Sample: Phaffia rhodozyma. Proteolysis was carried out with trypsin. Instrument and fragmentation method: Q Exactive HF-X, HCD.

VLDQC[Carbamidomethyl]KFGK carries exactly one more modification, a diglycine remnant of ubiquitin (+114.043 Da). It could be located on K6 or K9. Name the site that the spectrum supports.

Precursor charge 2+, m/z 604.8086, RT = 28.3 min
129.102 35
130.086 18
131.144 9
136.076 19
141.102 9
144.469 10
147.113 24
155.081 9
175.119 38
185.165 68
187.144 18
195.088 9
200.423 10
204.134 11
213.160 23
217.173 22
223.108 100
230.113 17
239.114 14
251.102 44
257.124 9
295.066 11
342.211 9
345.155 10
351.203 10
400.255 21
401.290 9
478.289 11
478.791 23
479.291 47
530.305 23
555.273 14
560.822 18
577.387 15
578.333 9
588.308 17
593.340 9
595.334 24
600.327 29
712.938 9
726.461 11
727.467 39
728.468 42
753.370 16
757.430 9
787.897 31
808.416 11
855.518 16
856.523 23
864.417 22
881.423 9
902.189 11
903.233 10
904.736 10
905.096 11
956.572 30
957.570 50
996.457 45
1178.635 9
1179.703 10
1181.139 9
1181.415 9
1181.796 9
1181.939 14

site: K6 | peptide: VLDQC[Carbamidomethyl]K[GG]FGK. Supporting ion data: y1 at 147.113, y2 at 204.134 and y3 at 351.203. Fit: K6, not K9.

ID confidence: 0.99
Assignments: 129.10 y1-H2O, 130.09 y1-NH3, 147.11 y1, 185.17 a2, 204.13 y2, 213.16 b2, 351.20 y3, 555.27 y8(2+), 593.34 y4, 753.37 y5, 881.42 y6, 996.46 y7